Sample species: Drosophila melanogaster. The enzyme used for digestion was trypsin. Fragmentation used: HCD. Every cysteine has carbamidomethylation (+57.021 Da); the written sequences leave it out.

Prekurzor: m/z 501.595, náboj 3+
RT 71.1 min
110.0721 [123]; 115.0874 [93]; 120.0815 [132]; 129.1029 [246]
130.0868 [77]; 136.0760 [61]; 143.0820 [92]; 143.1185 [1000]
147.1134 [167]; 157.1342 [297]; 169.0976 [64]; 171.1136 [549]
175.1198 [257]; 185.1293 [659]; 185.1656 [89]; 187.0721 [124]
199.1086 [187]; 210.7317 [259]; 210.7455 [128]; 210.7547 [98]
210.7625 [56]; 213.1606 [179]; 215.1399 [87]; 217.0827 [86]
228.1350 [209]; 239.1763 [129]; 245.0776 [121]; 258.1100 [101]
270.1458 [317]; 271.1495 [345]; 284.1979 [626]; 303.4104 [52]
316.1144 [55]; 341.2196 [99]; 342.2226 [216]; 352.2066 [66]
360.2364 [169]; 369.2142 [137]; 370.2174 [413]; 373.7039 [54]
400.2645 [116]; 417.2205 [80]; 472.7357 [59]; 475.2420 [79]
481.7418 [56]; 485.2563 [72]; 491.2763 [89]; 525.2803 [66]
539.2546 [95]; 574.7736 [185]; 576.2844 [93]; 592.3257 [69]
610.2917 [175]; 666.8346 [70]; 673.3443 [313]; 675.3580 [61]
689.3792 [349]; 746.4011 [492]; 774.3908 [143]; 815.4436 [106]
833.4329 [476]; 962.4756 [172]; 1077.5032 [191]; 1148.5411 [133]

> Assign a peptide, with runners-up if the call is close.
{"GILAADESGPTMGKR": 0.99}

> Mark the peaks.
y1 = 175.1198, y3 = 360.2364, y4 = 491.2763, y5 = 592.3257, y6 = 689.3792, y7 = 746.4011, y7^2 = 373.7039, y8 = 833.4329, y8^2 = 417.2205, y9 = 962.4756, y9^2 = 481.7418, y10 = 1077.5032, y10^2 = 539.2546, y11 = 1148.5411, y11^2 = 574.7736, y12^2 = 610.2917, y13^2 = 666.8346, b2 = 171.1136, b3 = 284.1979, y9-H2O^2 = 472.7357, a2 = 143.1185, AA-CO internal = 115.0874, AA internal = 143.0820, LA-CO internal = 157.1342, LA internal = 185.1293, AD internal = 187.0721, PT internal = 199.1086, ES internal = 217.0827, DE internal = 245.0776, AAD internal = 258.1100, ADE internal = 316.1144

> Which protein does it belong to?
Fructose-bisphosphate aldolase (Ald1, P07764), residues 29 to 43; number of other genes with the same peptide: 3.